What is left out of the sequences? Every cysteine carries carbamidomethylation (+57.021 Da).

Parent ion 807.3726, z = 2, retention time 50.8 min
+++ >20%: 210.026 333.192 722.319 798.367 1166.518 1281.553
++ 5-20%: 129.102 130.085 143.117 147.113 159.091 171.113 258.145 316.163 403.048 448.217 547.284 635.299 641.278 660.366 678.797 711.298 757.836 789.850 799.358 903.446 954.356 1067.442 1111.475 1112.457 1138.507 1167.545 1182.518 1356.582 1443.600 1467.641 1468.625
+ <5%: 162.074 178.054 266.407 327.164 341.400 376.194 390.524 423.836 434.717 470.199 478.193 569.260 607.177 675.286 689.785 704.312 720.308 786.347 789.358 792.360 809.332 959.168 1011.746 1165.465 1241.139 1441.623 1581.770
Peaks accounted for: 147.113 y1; 333.192 y2; 448.217 y3; 547.284 y4; 660.366 y5; 903.446 y7; 1182.518 y10; 635.299 y11^2; 1356.582 y12; 678.797 y12^2; 722.319 y13^2; 757.836 y14^2; 171.113 b2; 258.145 b3; 711.298 b8; 1067.442 b11; 1166.518 b12; 1281.553 b13; 1467.641 b14; 129.102 y1-H2O; 130.085 y1-NH3; 316.163 y2-NH3; 327.164 b4-H2O; 143.117 a2; 798.367 parent-H2O^2; 159.091 Imm-W
Best match: VASSSAADNEIVDWK plus a sodium ion in place of a proton (+21.982 Da), site not determined 0.90
Organism: Schizosaccharomyces pombe
Neutral mass: 1612.731 Da

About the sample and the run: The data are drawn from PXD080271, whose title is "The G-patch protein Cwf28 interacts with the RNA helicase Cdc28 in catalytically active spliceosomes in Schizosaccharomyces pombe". The sample was taken from Schizosaccharomyces pombe. The study asks which proteins associate with the essential fission yeast G-patch protein Cwf28, to place it within the spliceosome. Native Cwf28-containing complexes were isolated by tandem affinity purification from a TAP-tagged strain and identified by LC-MS/MS. Two biological replicates were each measured in technical duplicate, with no control pulldown. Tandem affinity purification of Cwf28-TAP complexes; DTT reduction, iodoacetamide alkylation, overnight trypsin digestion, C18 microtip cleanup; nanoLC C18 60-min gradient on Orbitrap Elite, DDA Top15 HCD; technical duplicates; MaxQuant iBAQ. Sample details: strain: h- cwf28-TAP::KanMX4; genotype: Cwf28 C-terminally TAP-tagged; material: tandem affinity purification eluate from cells; treatment: bait: Cwf28-TAP; medium: YE + 5S, 32 °C; extract: tandem affinity purification, tryptic digest. Protease for the digest: trypsin. Fragmentation was carried out by HCD, with LTQ Orbitrap Elite as the instrument.